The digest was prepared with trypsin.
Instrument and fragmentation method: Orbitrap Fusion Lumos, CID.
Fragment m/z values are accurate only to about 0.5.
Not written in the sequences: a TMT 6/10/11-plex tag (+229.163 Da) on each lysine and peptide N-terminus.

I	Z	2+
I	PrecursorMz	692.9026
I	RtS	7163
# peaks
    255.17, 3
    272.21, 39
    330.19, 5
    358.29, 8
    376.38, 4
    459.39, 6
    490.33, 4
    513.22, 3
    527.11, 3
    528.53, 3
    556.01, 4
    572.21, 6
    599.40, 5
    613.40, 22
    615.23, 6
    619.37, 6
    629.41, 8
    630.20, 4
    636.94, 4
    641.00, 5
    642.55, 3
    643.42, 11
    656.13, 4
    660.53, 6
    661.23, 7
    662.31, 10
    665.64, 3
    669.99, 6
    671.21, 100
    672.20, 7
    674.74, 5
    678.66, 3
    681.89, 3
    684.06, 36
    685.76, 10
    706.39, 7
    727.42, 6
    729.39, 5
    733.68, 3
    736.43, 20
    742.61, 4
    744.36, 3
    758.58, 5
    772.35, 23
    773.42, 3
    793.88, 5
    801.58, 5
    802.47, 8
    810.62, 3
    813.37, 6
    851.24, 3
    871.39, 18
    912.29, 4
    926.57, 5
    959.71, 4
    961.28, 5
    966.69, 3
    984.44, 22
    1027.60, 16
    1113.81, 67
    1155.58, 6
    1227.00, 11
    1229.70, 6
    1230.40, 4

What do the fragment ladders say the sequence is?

For precursor m/z 692.9026 and charge 2+: neutral mass 1383.791 Da.

The y series is read from the C-terminus and starts from water plus a proton (19.018):
y2 272.21: +253.19 = a gap that fits P + R (order open)
y? 613.40: +341.19 = an open gap
y? 813.37: +199.97 = a gap that fits A + E, or C + P, or L/I + S, or T + V (order open)
y? 926.57: +113.20 = L/I
y? 1027.60: +101.03 = T
From the end of the y ladder to the whole peptide (MH+): 357.20 = Q with the terminal +229.16

From a start of one proton (1.007), the b ions read from the N-terminal end:
b1 358.29: +357.28 = Q with the terminal +229.16
b2 459.39: +101.10 = T
b4 643.42: +184.03 = a gap that fits A + L/I, or P + S (order open)
b5 772.35: +128.93 = E
b6 871.39: +99.04 = V
b7 984.44: +113.05 = L/I
b8 1113.81: +129.37 = E
Going from the last b ion to the whole peptide (MH+ minus water): 252.98 = a gap that fits P + R (order open)

From b 643.42, y 813.37 and the neutral mass: 70.98 = A

Combined: QTLAEVLE{253.19}. These steps give only the mass of each gap. Any L could be I.

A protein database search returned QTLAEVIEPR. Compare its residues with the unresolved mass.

- PR: calculated 253.154, observed 253.19
Whole peptide: calculated 1383.792 Da, measured 1383.791.

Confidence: 0.99
Ion assignments: 272.21: y2; 613.40: y5; 813.37: y7; 926.57: y8; 1027.60: y9; 358.29: b1; 459.39: b2; 643.42: b4; 772.35: b5; 871.39: b6; 984.44: b7; 1113.81: b8; 255.17: y2-NH3; 966.69: b7-H2O; 330.19: a1; 684.06: parent-H2O++; 773.42: b5 M+1